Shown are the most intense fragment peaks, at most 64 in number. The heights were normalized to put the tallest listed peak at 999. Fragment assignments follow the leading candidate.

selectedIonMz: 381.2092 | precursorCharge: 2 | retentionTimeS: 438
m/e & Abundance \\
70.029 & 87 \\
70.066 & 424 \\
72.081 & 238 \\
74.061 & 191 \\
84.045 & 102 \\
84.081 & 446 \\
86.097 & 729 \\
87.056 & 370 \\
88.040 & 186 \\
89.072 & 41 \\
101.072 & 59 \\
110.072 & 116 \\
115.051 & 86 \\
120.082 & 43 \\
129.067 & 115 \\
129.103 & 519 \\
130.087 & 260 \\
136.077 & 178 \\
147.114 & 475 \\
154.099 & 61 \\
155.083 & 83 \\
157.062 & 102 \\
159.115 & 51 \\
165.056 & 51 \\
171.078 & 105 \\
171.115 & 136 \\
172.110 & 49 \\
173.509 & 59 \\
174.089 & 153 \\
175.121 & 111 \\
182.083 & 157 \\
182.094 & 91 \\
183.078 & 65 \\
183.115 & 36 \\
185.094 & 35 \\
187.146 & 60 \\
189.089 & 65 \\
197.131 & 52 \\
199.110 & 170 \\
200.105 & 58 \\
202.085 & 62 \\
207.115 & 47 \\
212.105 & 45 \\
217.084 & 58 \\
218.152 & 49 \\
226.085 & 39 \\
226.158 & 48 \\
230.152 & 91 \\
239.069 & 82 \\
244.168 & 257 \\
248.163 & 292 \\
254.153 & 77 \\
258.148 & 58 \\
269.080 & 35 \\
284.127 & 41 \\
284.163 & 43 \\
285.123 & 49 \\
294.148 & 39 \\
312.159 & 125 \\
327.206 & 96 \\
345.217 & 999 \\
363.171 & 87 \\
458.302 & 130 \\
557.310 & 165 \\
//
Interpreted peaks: 147.114 = y1 +K, 244.168 = y2 +P, 345.217 = y3 +T, 458.302 = y4 +L, 189.089 = b2 +ST, 129.103 = y1-18, 130.087 = y1-17, 226.158 = y2-18, 327.206 = y3-18, 171.078 = b2-18, 70.066 = imm P, 74.061 = imm T, 84.081 = imm K-17, 86.097 = imm L/I, 88.040 = imm D
Top hit: STDLTPK - almost certain, 98%
Molecular formula: C32H56N8O13 | Calculated monoisotopic mass: 760.3967 Da | Error: +9.4 ppm | Explained intensity: 52% | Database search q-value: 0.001 | From protein: Exosome complex component MTR3 (MTR3, P48240) | Location: 32-38 | Residues the ladder does not order: S1-T2

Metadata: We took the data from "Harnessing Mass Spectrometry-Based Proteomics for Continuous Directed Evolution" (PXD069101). The sample was prepared from Saccharomyces cerevisiae. The sample: method: nano C18 LC, Orbitrap Fusion DDA, label-free. The protease here was trypsin. MS/MS fragmentation: HCD.